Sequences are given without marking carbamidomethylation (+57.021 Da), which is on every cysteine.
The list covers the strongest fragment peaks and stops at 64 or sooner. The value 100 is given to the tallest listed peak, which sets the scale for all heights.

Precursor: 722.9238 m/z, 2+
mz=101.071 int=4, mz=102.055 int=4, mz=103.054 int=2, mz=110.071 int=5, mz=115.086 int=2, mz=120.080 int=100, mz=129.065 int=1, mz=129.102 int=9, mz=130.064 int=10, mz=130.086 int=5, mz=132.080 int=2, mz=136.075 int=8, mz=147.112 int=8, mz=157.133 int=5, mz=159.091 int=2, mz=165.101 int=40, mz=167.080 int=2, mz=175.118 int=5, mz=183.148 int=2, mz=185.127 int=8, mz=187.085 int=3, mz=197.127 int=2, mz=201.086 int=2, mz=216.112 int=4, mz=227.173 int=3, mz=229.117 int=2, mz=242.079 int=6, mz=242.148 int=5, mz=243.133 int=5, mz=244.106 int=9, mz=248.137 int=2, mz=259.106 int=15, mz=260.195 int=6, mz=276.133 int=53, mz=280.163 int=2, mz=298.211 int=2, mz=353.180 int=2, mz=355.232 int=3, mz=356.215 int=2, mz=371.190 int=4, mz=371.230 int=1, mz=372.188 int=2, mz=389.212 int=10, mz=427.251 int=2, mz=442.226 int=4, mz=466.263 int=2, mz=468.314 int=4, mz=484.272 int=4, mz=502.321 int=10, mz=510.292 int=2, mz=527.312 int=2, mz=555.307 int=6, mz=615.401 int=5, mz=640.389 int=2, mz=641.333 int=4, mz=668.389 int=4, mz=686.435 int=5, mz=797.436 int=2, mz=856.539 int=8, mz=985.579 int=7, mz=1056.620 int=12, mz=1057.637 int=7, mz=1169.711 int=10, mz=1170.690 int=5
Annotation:
147.112 y1 +K
260.195 y2 +L
502.321 y4 +LE
615.401 y5 +I
686.435 y6 +A
856.539 y8 +GL
985.579 y9 +E
1169.711 y11 +LA
276.133 b2 +FQ
389.212 b3 +L
1056.620 b10
129.102 y1-H2O
130.086 y1-NH3
371.230 y3-H2O
640.389 y12-H2O 2+
259.106 b2-NH3
372.188 b3-NH3
248.137 a2
157.133 internal LA-CO
185.127 internal LA
201.086 internal AE
227.173 internal IL
242.148 internal QL
243.133 internal LE
298.211 internal LAI
355.232 internal GLAI
356.215 internal ILE
371.190 internal LAEG
427.251 internal AILE
442.226 internal QLAE
101.071 imm. Q
102.055 imm. E
120.080 imm. F
Plausible peptides:
#1 FQLAEGLAILELK [0.99]
Calculated monoisotopic mass: 1443.8337 Da
Error: -0.5 ppm
Share of listed intensity explained: 68%
Order taken from the database: F1-Q2, G6-L7

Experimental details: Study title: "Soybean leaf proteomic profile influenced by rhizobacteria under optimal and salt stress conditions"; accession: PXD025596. Sample source (organism): Glycine max. Recorded for this sample: material: leaf; setting: growth chamber, vermiculite; time: 28 days after planting. Digested with trypsin. The mass spectrometer was Q Exactive HF.